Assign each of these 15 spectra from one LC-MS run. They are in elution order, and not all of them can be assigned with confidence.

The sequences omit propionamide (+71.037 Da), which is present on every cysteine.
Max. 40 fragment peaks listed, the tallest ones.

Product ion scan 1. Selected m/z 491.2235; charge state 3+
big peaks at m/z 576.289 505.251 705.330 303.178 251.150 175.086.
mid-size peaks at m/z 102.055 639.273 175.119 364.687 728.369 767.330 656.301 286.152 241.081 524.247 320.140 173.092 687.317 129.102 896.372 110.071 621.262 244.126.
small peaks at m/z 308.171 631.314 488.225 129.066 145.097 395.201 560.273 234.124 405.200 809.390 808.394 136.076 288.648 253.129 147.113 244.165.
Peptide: LHGSEDQEAW(+15.99)QR (high, 90%)
Theoretical neutral mass: 1470.6488 Da; Explained intensity: 69%; Bonds covered: 10 of 11; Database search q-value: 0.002
Explained peaks: y1 175.119, y2 303.178, y3 505.251, y3++ 253.129, y4 576.289, y4++ 288.648, y5 705.330, b2 251.150, b3 308.171, b4 395.201, b5 524.247, b6 639.273, b6++ 320.140, b7 767.330, b8 896.372, y2-NH3 286.152, y3-NH3 488.225, y5-H2O 687.317, b6-H2O 621.262, immonium E 102.055, immonium H 110.071

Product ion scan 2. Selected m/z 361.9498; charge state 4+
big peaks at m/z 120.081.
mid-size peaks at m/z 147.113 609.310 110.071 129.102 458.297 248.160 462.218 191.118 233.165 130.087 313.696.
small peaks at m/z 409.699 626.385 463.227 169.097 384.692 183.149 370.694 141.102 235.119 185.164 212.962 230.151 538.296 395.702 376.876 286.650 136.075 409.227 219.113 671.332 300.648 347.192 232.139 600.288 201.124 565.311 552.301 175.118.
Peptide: FAPHVEHPAPLTK at M+1 (very high, 99%)
Theoretical neutral mass: 1442.7670 Da; Explained intensity: 67%; Bonds covered: 6 of 12; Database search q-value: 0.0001
Explained peaks: y1 147.113, y2 248.160, y4 458.297, y6 626.385, y6++ 313.696, y10+++ 376.876, y11+++ 409.227, b2 219.113, b7++ 409.699, y1-H2O 129.102, y1-NH3 130.087, y2-H2O 230.151, a2 191.118, internal-AP-CO 141.102, internal-AP 169.097, internal-PH 235.119, internal-PHVE 463.227, internal-PHVEH 600.288, immonium H 110.071, immonium F 120.081

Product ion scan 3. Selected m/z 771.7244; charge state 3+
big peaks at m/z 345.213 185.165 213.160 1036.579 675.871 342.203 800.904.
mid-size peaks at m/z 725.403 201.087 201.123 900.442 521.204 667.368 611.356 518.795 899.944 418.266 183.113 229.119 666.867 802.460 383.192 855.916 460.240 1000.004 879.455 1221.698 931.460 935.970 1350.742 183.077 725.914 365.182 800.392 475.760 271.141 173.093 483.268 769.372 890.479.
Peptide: EALSLAQM(+15.99)QEQTLQLEHQAK at M+1 (high, 90%)
Theoretical neutral mass: 2311.1478 Da; Explained intensity: 23%; Bonds covered: 6 of 19; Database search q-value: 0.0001
Explained peaks: y4 483.268, y6 725.403, y13++ 800.392, y15++ 899.944, y17++ 1000.004, b2 201.087, y2-NH3 201.123, y14-NH3++ 855.916, b2-H2O 183.077, b4-H2O 383.192, a2 173.093, y15++ iso1 900.442

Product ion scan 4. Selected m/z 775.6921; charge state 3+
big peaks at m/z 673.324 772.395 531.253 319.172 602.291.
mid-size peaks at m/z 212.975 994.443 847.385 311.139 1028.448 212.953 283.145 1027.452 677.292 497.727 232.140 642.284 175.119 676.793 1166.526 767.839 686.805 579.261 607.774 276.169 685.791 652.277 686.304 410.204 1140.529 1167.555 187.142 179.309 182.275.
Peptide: AHRDFGYFYGSSYVAAPDGSR at M+2 (very high, 99%)
Theoretical neutral mass: 2322.0454 Da; Explained intensity: 59%; Bonds covered: 10 of 20; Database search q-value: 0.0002
Explained peaks: y1 175.119, y3 319.172, y5 531.253, y6 602.291, y7 673.324, y8 772.395, b7 847.385, b8 994.443, b8++ 497.727, b9++ 579.261, b10++ 607.774, b11-H2O++ 642.284, b12-H2O++ 685.791, internal-YF-CO 283.145, internal-YF 311.139

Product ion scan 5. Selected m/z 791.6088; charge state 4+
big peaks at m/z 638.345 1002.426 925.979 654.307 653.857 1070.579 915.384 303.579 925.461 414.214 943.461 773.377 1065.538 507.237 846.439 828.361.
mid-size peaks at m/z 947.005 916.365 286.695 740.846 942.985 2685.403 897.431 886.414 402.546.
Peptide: LPM(+15.99)PNLKDELHHSGWNTCSSCFGDSTK at M+1 (low, 45%) or LPMPNLKDELHHSGW(+15.99)NTCSSCFGDSTK at M+1 (very low, 10%)
Explained peaks, taking the likeliest candidate: y5 507.237, y6 654.307, y7 828.361, y8 915.384, y9 1002.426, b16++ 943.461

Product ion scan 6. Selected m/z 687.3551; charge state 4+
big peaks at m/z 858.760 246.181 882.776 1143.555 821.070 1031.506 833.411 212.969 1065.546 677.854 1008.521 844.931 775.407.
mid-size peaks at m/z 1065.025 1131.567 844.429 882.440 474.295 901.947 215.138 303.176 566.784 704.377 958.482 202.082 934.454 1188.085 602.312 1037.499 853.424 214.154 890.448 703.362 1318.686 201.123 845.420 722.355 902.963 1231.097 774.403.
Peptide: VALSNMNVIDRKPYPDDENVVEVK at M+2 (high, 90%)
Theoretical neutral mass: 2743.3851 Da; Explained intensity: 41%; Bonds covered: 9 of 23; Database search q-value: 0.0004
Explained peaks: y2 246.181, y4 474.295, y10 1143.555, y14++ 844.429, y15++ 901.947, y16++ 958.482, y21++ 1231.097, y21+++ 821.070, y22+++ 858.760, y23+++ 882.440, y14++ iso1 844.931, y23+++ iso1 882.776

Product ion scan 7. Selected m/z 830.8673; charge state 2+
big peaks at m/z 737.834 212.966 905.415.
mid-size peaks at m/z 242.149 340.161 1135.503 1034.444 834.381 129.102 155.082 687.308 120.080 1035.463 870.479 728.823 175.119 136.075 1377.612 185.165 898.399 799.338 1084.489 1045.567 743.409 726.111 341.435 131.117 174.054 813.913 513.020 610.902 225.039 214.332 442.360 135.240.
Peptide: GEPGGQTQ(+0.98)AFDFYSR (very high, 99%)
Theoretical neutral mass: 1659.7165 Da; Explained intensity: 51%; Bonds covered: 8 of 14; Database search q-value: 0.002
Explained peaks: y1 175.119, y5 687.308, y6 834.381, y7 905.415, y8 1034.444, y9 1135.503, y12 1377.612, y13++ 737.834, y13-H2O++ 728.823, internal-PG 155.082, internal-PGGQ 340.161, immonium F 120.080, immonium Y 136.075

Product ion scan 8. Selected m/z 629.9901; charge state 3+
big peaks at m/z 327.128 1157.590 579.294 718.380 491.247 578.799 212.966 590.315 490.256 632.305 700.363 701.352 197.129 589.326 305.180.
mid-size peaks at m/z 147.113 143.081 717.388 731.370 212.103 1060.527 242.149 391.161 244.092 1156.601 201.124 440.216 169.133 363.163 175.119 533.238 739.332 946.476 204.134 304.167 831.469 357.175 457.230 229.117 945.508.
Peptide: AAVDAGFVPNDLQVGQ(+0.98)TGK (high, 90%)
Theoretical neutral mass: 1886.9374 Da; Explained intensity: 73%; Bonds covered: 14 of 18; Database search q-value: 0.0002
Explained peaks: y1 147.113, y2 204.134, y3 305.180, y5 491.247, y6 590.315, y7 718.380, y8 831.469, y9 946.476, y10 1060.527, y11 1157.590, y11++ 579.294, b2 143.081, b3 242.149, b4 357.175, b7 632.305, b8 731.370, y7-H2O 700.363, y7-NH3 701.352, internal-VP-CO 169.133, internal-VP 197.129, internal-DL-CO 201.124, internal-PN 212.103, internal-DL 229.117, internal-DAG 244.092, internal-GFV 304.167, internal-PND 327.128, internal-DAGF 391.161, internal-PNDL 440.216

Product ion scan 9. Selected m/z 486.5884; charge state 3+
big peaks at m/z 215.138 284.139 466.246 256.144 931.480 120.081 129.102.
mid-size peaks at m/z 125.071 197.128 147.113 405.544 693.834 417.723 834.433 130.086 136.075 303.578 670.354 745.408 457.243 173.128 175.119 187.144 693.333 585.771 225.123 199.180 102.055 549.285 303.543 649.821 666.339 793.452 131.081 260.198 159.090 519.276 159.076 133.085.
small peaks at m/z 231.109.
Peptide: ELPWPPAFEKDK at M+1 (high, 90%)
Theoretical neutral mass: 1455.7398 Da; Explained intensity: 66%; Bonds covered: 6 of 11; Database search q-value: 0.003
Explained peaks: y1 147.113, y4 519.276, y5 666.339, y7 834.433, y7++ 417.723, y8 931.480, y8++ 466.246, y10+++ 405.544, y1-H2O 129.102, y1-NH3 130.086, y8-H2O++ 457.243, b2-H2O 225.123, a1 102.055, a2 215.138, internal-PW-CO 256.144, internal-PW 284.139, internal-PPAFEK 670.354, immonium F 120.081, immonium W 159.090

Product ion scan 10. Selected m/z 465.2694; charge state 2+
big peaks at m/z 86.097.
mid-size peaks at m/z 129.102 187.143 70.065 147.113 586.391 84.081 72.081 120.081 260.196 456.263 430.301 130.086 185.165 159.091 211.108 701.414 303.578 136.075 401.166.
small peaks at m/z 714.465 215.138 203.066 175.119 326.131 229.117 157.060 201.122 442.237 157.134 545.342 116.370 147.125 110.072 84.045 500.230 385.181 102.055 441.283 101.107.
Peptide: (+27.99)-LSDGVAVLK (high, 90%)
Theoretical neutral mass: 928.5229 Da; Explained intensity: 63%; Bonds covered: 6 of 8; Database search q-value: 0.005
Explained peaks: y1 147.113, y2 260.196, y4 430.301, y6 586.391, y7 701.414, b2 229.117, b4 401.166, b5 500.230, y1-H2O 129.102, y1-NH3 130.086, b2-H2O 211.108, b3-H2O 326.131, a2 201.122, parent-H2O++ 456.263, internal-SD 203.066, immonium V 72.081, immonium K-NH3 84.081, immonium L/I 86.097, immonium K 101.107

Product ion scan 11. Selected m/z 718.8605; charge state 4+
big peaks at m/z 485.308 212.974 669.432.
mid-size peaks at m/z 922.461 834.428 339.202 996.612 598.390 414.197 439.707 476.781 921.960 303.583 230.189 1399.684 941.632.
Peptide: LGDAGISGSASILEDRDM(+15.99)DPWALPQLK at M+1 (low, 60%)
Explained peaks: y4 485.308, y5 598.390, y6 669.432, y8++ 476.781, y15++ 921.960, b5 414.197, internal-LPQ 339.202, y15++ iso1 922.461

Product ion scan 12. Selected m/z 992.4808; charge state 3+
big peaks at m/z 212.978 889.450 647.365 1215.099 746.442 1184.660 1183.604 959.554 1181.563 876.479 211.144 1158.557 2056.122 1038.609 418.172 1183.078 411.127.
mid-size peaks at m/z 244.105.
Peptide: WGDSVLFVDLEHEDM(+15.99)PQNVVAATSGLK at M+2 (high, 85%)
Theoretical neutral mass: 2972.4226 Da; Explained intensity: 40%; Bonds covered: 7 of 26; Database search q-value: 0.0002
Explained peaks: y7 647.365, y8 746.442, y10 959.554, y12 1184.660, y21++ 1158.557, y22++ 1215.099, b2 244.105

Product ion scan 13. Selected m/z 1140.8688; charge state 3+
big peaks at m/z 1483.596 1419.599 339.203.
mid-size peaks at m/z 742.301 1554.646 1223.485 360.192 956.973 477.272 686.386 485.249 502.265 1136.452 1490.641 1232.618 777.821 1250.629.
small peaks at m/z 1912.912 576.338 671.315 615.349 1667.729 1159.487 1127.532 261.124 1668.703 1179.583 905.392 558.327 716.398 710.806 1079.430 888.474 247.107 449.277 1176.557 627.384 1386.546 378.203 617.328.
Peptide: YTIVVSATASDAAPLQYLAPYSGCSM(+15.99)GEYFR at M+2 (high, 85%) or YTIVVSATASDAAPLQ(+0.98)YLAPYSGCSM(+15.99)GEYFR at M+1 (very low, 10%)
Theoretical neutral mass: 3417.5897 Da; Explained intensity: 89%; Bonds covered: 15 of 30; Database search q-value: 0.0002
Explained peaks, taking the likeliest candidate: y3 485.249, y5 671.315, y7 905.392, y8 1079.430, y9 1136.452, y10 1223.485, y11 1386.546, y12 1483.596, y12++ 742.301, y13 1554.646, y13++ 777.821, y14 1667.729, b3 378.203, b4 477.272, b5 576.338, b12 1179.583, b13 1250.629, y10-CH4SO 1159.487, y12-CH4SO 1419.599, y13-CH4SO 1490.641, b2-H2O 247.107, b3-H2O 360.192, b5-H2O 558.327, b7-H2O 716.398, b9-H2O 888.474, b13-H2O 1232.618, a4 449.277, internal-PY 261.124, internal-PLQ 339.203, internal-PLQY 502.265, internal-PLQYL 615.349, internal-PLQYLA 686.386

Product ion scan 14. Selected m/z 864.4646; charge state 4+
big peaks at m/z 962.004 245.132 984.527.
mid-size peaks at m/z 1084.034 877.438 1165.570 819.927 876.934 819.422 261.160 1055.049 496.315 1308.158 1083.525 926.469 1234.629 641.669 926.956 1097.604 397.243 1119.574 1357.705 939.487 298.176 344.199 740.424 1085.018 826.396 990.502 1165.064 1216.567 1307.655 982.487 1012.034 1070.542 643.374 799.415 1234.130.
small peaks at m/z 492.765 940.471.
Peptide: LMVPVTVVFTQESVPLDDQEKLPFTVVHER at M+2 (high, 90%)
Theoretical neutral mass: 3451.8061 Da; Explained intensity: 54%; Bonds covered: 11 of 29; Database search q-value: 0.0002
Explained peaks: y8 984.527, y8++ 492.765, y9 1097.604, y13++ 799.415, y16++ 962.004, y16+++ 641.669, y18++ 1055.049, y19++ 1119.574, y21++ 1234.130, y22++ 1307.655, b2 245.132, b3 344.199, b7 740.424, internal-PVT 298.176, internal-VPVT 397.243, internal-PVTVV 496.315, y21++ iso1 1234.629, y22++ iso1 1308.158

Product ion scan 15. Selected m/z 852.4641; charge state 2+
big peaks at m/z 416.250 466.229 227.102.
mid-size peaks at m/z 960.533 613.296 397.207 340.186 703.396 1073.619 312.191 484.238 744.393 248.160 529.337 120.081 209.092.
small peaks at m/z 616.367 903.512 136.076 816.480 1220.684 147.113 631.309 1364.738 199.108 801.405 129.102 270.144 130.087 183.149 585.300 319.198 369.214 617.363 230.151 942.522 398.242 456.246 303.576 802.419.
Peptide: (+27.99)-TPIGSFLGSLSSLPATK (high, 90%)
Theoretical neutral mass: 1702.9142 Da; Explained intensity: 95%; Bonds covered: 15 of 16; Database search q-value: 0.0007
Explained peaks: y1 147.113, y2 248.160, y3 319.198, y4 416.250, y5 529.337, y6 616.367, y7 703.396, y8 816.480, y9 903.512, y10 960.533, y11 1073.619, y12 1220.684, y14 1364.738, b2 227.102, b3 340.186, b4 397.207, b5 484.238, b6 631.309, b7 744.393, b8 801.405, y1-H2O 129.102, y1-NH3 130.087, y2-H2O 230.151, y4-H2O 398.242, y10-H2O 942.522, b2-H2O 209.092, b5-H2O 466.229, b6-H2O 613.296, a2 199.108, a3 312.191, a4 369.214, a5 456.246, internal-PAT 270.144, immonium F 120.081

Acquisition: organism=Bos taurus. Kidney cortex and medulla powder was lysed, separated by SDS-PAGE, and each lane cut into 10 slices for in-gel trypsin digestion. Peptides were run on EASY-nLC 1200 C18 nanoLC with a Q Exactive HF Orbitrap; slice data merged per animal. The sample: strain: German Holstein; material: kidney cortex and medulla; medium: total mixed ration, 15% crude protein. The protease here was trypsin. Which instrument? Q Exactive HF.